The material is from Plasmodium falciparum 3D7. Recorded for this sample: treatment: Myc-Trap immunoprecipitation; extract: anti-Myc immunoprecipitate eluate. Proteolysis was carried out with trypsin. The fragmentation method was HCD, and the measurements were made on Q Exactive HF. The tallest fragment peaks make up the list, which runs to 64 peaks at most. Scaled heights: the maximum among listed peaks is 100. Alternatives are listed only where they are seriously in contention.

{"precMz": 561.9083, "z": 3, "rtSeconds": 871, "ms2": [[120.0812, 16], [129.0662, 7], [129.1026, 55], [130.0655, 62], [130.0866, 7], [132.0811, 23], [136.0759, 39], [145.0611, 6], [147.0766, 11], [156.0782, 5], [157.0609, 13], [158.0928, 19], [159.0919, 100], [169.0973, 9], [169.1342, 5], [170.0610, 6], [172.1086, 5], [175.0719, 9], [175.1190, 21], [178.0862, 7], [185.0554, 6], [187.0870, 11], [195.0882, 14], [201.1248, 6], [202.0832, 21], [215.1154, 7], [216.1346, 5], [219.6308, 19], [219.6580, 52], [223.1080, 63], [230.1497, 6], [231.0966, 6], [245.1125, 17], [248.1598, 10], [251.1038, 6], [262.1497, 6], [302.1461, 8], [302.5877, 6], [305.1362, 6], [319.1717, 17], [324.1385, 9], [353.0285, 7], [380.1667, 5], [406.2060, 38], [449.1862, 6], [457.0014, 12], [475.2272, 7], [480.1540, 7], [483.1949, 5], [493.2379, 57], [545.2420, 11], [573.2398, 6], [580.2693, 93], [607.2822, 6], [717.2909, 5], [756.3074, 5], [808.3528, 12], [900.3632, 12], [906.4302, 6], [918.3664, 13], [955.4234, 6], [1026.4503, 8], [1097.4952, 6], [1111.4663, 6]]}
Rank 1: SYGQHGSGSGWSSSSGR
Certainty: almost certain, 99%
Modified residues: none
Chemical formula: C68H98N24O27
Calculated monoisotopic mass: 1682.7033 Da
Mass error: -0.2 ppm
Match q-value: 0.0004
From protein: Hornerin (HRNR, Q86YZ3)
Taxon: Homo sapiens
Measured neutral mass: 1682.703 Da
Termini: one end was not made by the enzyme
Residues the ladder does not order: S1-Y2, G3-H5, G6-S7, G8-G10, S15-G16
Assigned peaks: y1 (175.1190) | y3 (319.1717) | y4 (406.2060) | y5 (493.2379) | y6 (580.2693) | y12 (1111.4663) | b2 (251.1038) | b5 (573.2398) | b7 (717.2909) | b10 (918.3664) | y1-17 (158.0928) | y2-17 (215.1154) | y3-17 (302.1461) | y5-18 (475.2272) | b8-18 (756.3074) | b10-18 (900.3632) | a2 (223.1080) | a5 (545.2420) | int. GS (145.0611) | int. SS-28 (147.0766) | int. SS-18 (157.0609) | int. SS (175.0719) | int. HG (195.0882) | int. GSG (202.0832) | int. GQHG (380.1667) | immonium Y (136.0759) | immonium W (159.0919)